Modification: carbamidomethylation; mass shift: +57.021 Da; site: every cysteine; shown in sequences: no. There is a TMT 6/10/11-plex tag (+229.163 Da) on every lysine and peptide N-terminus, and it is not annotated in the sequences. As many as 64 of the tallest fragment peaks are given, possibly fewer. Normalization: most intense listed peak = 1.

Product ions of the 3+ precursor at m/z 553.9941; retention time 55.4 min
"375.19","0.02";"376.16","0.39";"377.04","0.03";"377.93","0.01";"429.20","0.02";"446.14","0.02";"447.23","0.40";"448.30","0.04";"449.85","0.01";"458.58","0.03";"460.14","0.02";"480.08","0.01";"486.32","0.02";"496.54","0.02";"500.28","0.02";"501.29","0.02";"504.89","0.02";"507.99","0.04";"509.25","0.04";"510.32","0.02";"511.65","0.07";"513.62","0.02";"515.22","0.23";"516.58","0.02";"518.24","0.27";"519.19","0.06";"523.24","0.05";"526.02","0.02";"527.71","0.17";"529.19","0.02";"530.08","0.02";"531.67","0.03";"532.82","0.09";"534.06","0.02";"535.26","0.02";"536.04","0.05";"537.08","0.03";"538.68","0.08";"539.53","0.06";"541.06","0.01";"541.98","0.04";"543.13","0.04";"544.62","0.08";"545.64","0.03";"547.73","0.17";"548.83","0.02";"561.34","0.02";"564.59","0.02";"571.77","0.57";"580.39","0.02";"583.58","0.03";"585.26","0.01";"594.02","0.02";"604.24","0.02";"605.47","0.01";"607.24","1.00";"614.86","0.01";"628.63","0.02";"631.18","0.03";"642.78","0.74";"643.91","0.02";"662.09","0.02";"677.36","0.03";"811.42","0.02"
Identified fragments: y1 +K at 376.16; y2 +A at 447.23; y3 +A at 518.24; y8(2+) at 523.24; b7(2+) at 515.22; b8(2+) +L at 571.77; b9(2+) +A at 607.24; b10(2+) +A at 642.78; y1+i at 377.04; y2+i at 448.30; y3+i at 519.19
Sequences that fit:
* EQQATELLAAK 0.98
Modified residues: only the fixed ones; Theoretical neutral mass: 1658.9609 Da; Share of listed intensity explained: 69%; Bonds covered: 5 of 10; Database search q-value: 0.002; Protein: Kinesin-like protein KIF3C (Kif3c, O35066); Position in protein: 505-515; Taxon: Mus musculus; Neutral mass: 1658.960 Da; Order not fixed by the main ion series: E1-Q3, A4-L7

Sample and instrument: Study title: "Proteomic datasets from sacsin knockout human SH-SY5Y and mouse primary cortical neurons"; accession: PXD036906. The sample derives from Mus musculus. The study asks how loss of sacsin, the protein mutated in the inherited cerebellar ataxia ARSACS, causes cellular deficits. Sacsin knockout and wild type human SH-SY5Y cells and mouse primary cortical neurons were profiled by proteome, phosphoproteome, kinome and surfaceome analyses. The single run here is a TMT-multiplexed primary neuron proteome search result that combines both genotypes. The proteins had been digested by trypsin. Fragmentation used: CID. Fragment tolerance: 0.5 m/z.